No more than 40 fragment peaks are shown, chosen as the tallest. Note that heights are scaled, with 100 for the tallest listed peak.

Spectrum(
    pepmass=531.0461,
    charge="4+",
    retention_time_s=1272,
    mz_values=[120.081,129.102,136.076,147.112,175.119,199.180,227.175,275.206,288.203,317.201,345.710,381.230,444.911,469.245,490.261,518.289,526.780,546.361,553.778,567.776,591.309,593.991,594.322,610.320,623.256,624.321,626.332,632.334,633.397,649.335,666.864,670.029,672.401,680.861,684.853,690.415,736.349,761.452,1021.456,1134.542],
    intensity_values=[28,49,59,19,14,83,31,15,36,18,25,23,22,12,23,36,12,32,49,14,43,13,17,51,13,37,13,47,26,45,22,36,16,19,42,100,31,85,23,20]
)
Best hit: LLDEREKESFLAGSGTLKK, confident, 99%
Elemental formula: C93H157N25O31
Calculated monoisotopic mass: 2120.1477 Da
Intensity explained: 59%
Bond coverage: 10 of 18
Protein: Metal dependent phosphohydrolase (Amuc_0847, B2UQE5)
Protein positions: 100-118
Species: Akkermansia muciniphila
Measured neutral mass: 2120.155 Da
Stretches of unproven order: E4-F10, G15-L17
Annotated peaks:
690.415	y7
761.452	y8
199.180	a2
610.320	b5-NH3
129.102	y1-H2O
632.334	y17 3+
624.321	b10 2+
670.029	y18 3+
546.361	y5
227.175	b2
120.081	imm. F
633.397	y6
345.710	y7 2+
381.230	y8 2+
147.112	y1
680.861	b11 2+
317.201	y6 2+
594.322	y16 3+ isotope
672.401	y7-H2O
275.206	y2
593.991	y16 3+

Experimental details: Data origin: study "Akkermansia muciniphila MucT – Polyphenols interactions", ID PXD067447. The sample derives from Akkermansia muciniphila ATCC BAA-835. Conditions of this sample: strain: MucT (ATCC BAA-835); material: cells; medium: basal medium; treatment: vehicle control; time: 12 h. Proteins were proteolysed with trypsin. Fragmentation was carried out by HCD, with Orbitrap Exploris 480 as the instrument.